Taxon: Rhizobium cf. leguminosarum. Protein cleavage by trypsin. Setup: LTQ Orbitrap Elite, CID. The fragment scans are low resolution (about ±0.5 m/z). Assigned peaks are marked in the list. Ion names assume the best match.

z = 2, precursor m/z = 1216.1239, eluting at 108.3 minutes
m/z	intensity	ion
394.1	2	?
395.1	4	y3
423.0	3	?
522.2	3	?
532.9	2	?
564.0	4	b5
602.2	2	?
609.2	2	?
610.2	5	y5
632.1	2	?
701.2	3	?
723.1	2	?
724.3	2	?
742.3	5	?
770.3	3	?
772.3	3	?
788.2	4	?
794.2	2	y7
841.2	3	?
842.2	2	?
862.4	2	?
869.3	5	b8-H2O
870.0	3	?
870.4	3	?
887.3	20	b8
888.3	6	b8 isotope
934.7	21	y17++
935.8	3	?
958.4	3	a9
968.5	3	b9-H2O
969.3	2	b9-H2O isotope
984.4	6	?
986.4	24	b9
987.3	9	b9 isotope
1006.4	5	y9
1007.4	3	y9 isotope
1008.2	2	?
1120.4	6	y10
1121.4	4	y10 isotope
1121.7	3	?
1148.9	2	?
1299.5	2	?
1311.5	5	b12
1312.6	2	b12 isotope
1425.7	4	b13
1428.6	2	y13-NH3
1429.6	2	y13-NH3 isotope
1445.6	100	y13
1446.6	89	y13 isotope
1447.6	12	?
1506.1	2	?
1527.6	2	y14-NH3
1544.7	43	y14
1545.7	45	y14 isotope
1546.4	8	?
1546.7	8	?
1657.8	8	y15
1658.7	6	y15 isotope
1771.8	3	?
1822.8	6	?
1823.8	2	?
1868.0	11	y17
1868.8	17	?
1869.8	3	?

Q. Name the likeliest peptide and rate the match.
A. YDADVPLIVPEVNPDAISQFTK 0.99

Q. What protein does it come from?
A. Aspartate-semialdehyde dehydrogenase (A4A59_022900, A0ACD5F3X8, Rhizobium leguminosarum), residues 100 to 121 (other genes whose proteins hold it: 2).

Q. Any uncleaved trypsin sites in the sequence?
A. No missed sites.

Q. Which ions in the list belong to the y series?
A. y3, y5, y7, y9, y10, y13, y14, y15 and y17.

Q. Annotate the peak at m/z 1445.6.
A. The ion y13 accounts for m/z 1445.6: the last 13 residues (PEVNPDAISQFTK), charge 1+.